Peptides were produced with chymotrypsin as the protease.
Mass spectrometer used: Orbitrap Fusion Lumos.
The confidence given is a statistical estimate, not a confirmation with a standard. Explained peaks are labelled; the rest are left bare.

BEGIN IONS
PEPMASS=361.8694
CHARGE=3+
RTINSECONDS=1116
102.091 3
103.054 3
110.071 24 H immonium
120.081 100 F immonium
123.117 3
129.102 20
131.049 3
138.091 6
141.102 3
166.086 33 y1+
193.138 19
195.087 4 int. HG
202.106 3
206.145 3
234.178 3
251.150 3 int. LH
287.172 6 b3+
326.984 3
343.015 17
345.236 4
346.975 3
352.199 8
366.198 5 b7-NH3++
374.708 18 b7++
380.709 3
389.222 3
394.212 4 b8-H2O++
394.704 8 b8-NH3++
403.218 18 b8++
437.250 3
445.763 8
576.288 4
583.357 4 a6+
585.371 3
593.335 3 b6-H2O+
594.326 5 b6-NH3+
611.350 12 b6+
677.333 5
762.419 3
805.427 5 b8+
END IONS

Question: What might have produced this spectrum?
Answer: KTGPNLHGLF
Confidence: high